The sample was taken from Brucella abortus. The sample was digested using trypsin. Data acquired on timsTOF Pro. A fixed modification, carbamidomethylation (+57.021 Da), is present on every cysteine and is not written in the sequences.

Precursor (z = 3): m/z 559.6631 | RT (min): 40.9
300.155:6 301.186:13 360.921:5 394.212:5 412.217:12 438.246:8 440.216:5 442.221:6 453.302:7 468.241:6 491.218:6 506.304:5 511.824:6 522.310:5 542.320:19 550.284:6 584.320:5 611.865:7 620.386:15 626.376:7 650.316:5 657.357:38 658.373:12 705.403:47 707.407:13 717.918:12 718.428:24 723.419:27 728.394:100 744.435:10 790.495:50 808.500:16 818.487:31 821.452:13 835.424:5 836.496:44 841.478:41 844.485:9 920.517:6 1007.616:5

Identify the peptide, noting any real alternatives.
ELGRPIGILADLQGPK [0.99]

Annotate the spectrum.
300.155 b3 | 301.186 y3 | 412.217 y4-NH3 | 438.246 b4-H2O | 506.304 y10++ | 542.320 y5 | 657.357 y6 | 705.403 b7-H2O | 717.918 y14++ | 723.419 b7 | 728.394 y7 | 808.500 a8 | 818.487 b8-H2O | 836.496 b8 | 841.478 y8

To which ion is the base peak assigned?
The ion at m/z 728.394 is y7, corresponding to the last 7 residues (ADLQGPK), charge 1+.

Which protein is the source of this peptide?
Pyruvate kinase (pyk, Q57BD3), residues 59 to 74.